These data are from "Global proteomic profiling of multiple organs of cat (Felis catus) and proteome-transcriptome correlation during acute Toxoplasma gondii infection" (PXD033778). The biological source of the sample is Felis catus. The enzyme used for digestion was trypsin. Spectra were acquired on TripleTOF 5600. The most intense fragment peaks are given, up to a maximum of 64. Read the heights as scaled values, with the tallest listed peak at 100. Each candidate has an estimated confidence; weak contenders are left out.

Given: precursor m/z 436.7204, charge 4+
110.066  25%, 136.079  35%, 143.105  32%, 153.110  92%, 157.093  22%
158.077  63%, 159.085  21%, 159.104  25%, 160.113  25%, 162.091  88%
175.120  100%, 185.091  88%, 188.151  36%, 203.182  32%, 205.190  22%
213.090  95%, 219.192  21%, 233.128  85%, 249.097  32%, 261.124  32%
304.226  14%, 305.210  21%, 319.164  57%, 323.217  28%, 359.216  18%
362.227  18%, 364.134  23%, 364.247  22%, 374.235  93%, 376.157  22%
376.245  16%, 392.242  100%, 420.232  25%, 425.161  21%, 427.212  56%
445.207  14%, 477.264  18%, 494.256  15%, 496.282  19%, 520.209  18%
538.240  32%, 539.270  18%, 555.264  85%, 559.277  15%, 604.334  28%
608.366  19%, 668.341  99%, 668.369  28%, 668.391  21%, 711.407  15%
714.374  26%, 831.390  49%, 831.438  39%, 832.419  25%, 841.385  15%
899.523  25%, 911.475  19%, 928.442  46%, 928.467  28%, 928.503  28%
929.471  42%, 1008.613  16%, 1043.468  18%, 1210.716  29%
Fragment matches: 175.120 -> y1 +R; 427.212 -> y3 +HD; 555.264 -> y4 +Q; 668.341 -> y5 +L; 928.467 -> y7 +PY; 392.242 -> b1 +(itraq8)-S; 604.334 -> b3 +PD; 538.240 -> y4-NH3; 364.247 -> a1
Proposed peptides:
* (itraq8)-SPDPDPYLQHDR 99%
PTMs: an iTRAQ 8-plex tag on the N-terminus | Chemical formula: C69[13C]7H114N21[15N]O25 | Bond coverage: 7 of 11 | Taxon: Felis catus | Precursor neutral mass: 1742.852 Da | Residues whose order the peaks leave open: P2-D3, P4-D5, P6-Y7, H10-D11